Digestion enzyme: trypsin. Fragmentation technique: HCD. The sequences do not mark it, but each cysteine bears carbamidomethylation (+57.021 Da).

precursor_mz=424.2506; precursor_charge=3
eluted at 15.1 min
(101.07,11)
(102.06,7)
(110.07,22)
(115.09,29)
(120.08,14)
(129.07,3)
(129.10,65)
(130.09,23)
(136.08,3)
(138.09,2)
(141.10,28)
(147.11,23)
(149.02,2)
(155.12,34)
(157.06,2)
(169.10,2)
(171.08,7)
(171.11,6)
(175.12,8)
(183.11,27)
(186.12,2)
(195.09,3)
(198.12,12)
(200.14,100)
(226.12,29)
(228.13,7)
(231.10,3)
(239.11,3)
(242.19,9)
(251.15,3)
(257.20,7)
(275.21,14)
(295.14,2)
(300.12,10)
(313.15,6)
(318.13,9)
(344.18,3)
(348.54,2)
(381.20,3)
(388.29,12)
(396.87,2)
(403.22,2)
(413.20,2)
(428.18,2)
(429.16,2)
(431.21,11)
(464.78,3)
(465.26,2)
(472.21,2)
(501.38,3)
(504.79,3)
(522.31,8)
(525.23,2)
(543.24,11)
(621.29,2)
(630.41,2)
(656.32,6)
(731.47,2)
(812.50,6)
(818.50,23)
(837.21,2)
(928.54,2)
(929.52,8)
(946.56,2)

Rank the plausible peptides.
NIPQSTEILKK
Confidence: near certain, 99%

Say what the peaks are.
mz,ion
147.11,y(1)
275.21,y(2)
388.29,y(3)
501.38,y(4)
630.41,y(5)
731.47,y(6)
818.50,y(7)
946.56,y(8)
522.31,y(9)^2+
348.54,y(9)^3+
228.13,b(2)
129.10,y(1)-18
130.09,y(1)-17
257.20,y(2)-18
928.54,y(8)-18
929.52,y(8)-17
464.78,y(8)-18^2+
465.26,y(8)-17^2+
200.14,a(2)
295.14,int. PQS-18
300.12,int. STE-18
313.15,int. PQS
318.13,int. STE
344.18,int. TEI
431.21,int. STEI
656.32,int. PQSTEI
101.07,imm(Q)
102.06,imm(E)